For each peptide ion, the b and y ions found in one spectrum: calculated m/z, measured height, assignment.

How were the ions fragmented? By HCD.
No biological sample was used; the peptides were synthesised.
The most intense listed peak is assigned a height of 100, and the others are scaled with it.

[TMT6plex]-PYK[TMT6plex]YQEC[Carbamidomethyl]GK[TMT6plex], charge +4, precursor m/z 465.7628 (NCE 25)
188.642, 2 = y1++
217.152, 3 = y2++
297.168, 28 = y3++
361.689, 6 = y4++
376.276, 39 = y1
424.276, 75 = b3++
425.718, 5 = y5++
433.297, 100 = y2
490.286, 4 = b2
505.807, 46 = b4++
569.837, 45 = b5++
593.328, 93 = y3
634.358, 66 = b6++
685.879, 10 = y7++
722.370, 73 = y4
850.429, 11 = y5

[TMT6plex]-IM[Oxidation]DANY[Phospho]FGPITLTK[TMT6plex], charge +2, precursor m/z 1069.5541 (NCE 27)
343.254, 43 = b1
376.276, 57 = y1
477.323, 51 = y2
490.290, 21 = b2
590.407, 29 = y3
605.317, 100 = b3
676.354, 23 = b4
691.455, 47 = y4
790.397, 10 = b5
898.431, 7 = y13++
901.592, 25 = y6
958.613, 40 = y7
1033.426, 23 = b6
1105.682, 25 = y8
1180.495, 21 = b7
1237.516, 13 = b8
1348.712, 13 = y9
1447.653, 16 = b10
1462.754, 12 = y10
1533.792, 57 = y11
1648.818, 6 = y12
1661.785, 7 = b12
1795.854, 6 = y13

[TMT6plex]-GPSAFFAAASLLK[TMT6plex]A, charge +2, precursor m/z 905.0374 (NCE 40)
287.192, 45 = b1
447.313, 56 = y2
471.276, 38 = b3
542.314, 70 = b4
560.397, 30 = y3
673.481, 14 = y4
689.382, 100 = b5
760.513, 27 = y5
831.550, 24 = y6
836.450, 43 = b6
902.587, 14 = y7
907.488, 60 = b7
973.624, 15 = y8
978.525, 67 = b8
1049.562, 53 = b9
1136.594, 28 = b10
1249.678, 16 = b11

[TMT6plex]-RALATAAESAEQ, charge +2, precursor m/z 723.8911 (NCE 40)
147.076, 45 = y1
276.119, 4 = y2
347.156, 1 = y3
386.271, 8 = b1
407.261, 41 = b6++
442.779, 53 = b7++
457.308, 3 = b2
507.301, 100 = b8++
550.817, 62 = b9++
570.393, 4 = b3
586.335, 10 = b10++
641.430, 5 = b4
650.857, 7 = b11++
742.477, 6 = b5
813.514, 14 = b6
884.552, 14 = b7
1013.594, 17 = b8
1100.626, 8 = b9
1171.663, 4 = b10
1300.706, 3 = b11

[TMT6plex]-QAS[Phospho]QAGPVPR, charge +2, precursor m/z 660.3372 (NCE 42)
175.119, 74 = y1
272.172, 74 = y2
358.229, 100 = b1
371.240, 3 = y3
429.266, 39 = b2
468.293, 20 = y4
525.314, 37 = y5
596.352, 29 = y6
724.410, 22 = y7
795.360, 4 = b5
852.381, 13 = b6

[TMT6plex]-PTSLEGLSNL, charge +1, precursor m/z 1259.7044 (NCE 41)
327.223, 4 = b1
428.271, 53 = b2
515.303, 100 = b3
628.387, 34 = b4
757.429, 39 = b5
814.451, 39 = b6
927.535, 6 = b7

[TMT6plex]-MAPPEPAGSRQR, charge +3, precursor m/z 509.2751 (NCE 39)
175.119, 14 = y1
302.170, 2 = y5++
303.178, 3 = y2
337.688, 2 = y6++
361.211, 19 = b1
386.215, 100 = y7++
432.248, 96 = b2
499.262, 7 = y9++
529.301, 8 = b3
547.789, 23 = y10++
583.307, 9 = y11++
603.332, 4 = y5
612.324, 2 = b10++
674.369, 3 = y6
676.353, 3 = b11++
755.396, 23 = b5
980.507, 2 = b8
997.517, 2 = y9

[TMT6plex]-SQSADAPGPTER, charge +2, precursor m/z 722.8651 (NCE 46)
175.119, 56 = y1
304.162, 7 = y2
317.202, 26 = b1
405.209, 1 = y3
445.261, 20 = b2
502.262, 10 = y4
532.293, 20 = b3
559.283, 11 = y5
603.330, 13 = b4
656.336, 26 = y6
718.357, 100 = b5
727.373, 89 = y7
789.394, 25 = b6
842.400, 3 = y8
886.447, 3 = b7
913.437, 1 = y9
943.468, 9 = b8
1000.469, 4 = y10

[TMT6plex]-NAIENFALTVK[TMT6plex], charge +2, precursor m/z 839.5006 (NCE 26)
344.213, 36 = b1
376.276, 100 = y1
415.250, 51 = b2
475.344, 40 = y2
528.334, 72 = b3
576.392, 60 = y3
657.377, 53 = b4
689.476, 36 = y4
760.513, 45 = y5
771.420, 31 = b5
907.581, 24 = y6
918.488, 40 = b6
989.525, 35 = b7
1021.624, 42 = y7
1102.609, 39 = b8
1150.667, 54 = y8
1203.657, 23 = b9
1263.751, 26 = y9
1302.725, 15 = b10
1334.788, 19 = y10

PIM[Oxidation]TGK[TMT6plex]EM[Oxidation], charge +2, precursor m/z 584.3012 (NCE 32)
166.053, 22 = y1
211.144, 59 = b2
358.180, 50 = b3
405.715, 6 = y5++
437.257, 18 = b6++
459.227, 9 = b4
479.233, 37 = y6++
501.778, 21 = b7++
535.775, 16 = y7++
652.354, 9 = y3
709.375, 55 = y4
810.423, 100 = y5
957.458, 82 = y6
1070.542, 6 = y7

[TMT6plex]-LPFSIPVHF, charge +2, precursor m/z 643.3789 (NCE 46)
166.086, 1 = y1
303.145, 43 = y2
343.254, 100 = b1
402.214, 2 = y3
440.307, 8 = b2
499.266, 2 = y4
587.375, 30 = b3
674.407, 91 = b4
787.492, 23 = b5
884.544, 2 = b6
983.613, 1 = b7

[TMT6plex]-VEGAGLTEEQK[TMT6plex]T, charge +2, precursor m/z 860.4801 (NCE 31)
329.239, 47 = b1
458.281, 58 = b2
477.323, 24 = y2
515.303, 19 = b3
586.340, 29 = b4
605.382, 35 = y3
643.361, 24 = b5
734.425, 28 = y4
756.445, 31 = b6
800.951, 100 = b11++
857.493, 20 = b7
863.467, 26 = y5
964.515, 37 = y6
986.536, 26 = b8
1077.599, 13 = y7
1115.578, 31 = b9
1134.620, 39 = y8
1205.657, 12 = y9
1243.637, 18 = b10
1262.679, 54 = y10
1391.722, 58 = y11